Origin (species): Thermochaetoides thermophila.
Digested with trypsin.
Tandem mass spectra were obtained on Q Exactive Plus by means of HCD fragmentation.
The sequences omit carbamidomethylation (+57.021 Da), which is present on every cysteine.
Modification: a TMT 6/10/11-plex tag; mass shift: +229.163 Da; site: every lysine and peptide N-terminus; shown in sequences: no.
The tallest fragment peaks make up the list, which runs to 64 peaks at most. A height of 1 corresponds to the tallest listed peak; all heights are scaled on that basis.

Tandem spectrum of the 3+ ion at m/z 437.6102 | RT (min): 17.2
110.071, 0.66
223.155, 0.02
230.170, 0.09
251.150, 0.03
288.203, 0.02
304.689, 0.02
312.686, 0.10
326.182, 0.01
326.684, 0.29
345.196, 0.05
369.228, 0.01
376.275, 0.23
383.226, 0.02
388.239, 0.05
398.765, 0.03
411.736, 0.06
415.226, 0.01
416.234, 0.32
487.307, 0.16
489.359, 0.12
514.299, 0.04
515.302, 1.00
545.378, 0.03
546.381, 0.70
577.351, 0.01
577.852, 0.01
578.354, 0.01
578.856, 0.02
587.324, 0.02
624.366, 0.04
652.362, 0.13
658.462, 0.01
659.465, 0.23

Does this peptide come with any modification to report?
None.

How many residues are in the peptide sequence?
8 residues.

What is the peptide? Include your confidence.
DAVHLGLK
Probability correct: 0.99

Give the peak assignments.
110.07: imm. H, 223.16: int. HL-CO, 230.17: whole tag, 251.15: int. HL, 326.68: b4²⁺, 345.20: b1, 376.28: y1, 383.23: b5²⁺, 388.24: a2, 398.77: y5²⁺, 411.74: b6²⁺, 416.23: b2, 487.31: a3, 489.36: y2, 515.30: b3, 546.38: y3, 624.37: a4, 652.36: b4, 659.47: y4

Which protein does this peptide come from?
NADH-ubiquinone oxidoreductase-like protein (CTHT_0016630, G0S2B3, Chaetomium thermophilum), residues 15 to 22.

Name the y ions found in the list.
y1, y2, y3, y4 and y5.

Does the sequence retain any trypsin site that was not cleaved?
Zero missed sites.